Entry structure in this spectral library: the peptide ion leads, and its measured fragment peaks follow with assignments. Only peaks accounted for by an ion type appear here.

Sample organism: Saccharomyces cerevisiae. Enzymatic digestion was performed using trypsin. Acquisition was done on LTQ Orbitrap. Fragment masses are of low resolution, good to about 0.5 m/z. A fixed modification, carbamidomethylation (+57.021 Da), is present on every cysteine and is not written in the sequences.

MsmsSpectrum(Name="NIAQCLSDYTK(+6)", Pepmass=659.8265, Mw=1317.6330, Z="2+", peaks=[(200.12,0.10,"a2"),(228.17,0.16,"b2"),(510.88,0.05,"y8++"),(587.32,0.04,"b5"),(602.95,0.09,"y10++"),(650.81,0.15,"precursor-H2O++"),(732.39,0.07,"y6"),(892.40,0.26,"y7"),(893.45,0.06,"y7 M+1"),(1020.59,0.26,"y8"),(1021.66,0.06,"y8 M+1"),(1091.45,1.00,"y9"),(1092.63,0.19,"y9 M+1")])
Est. probability: 0.99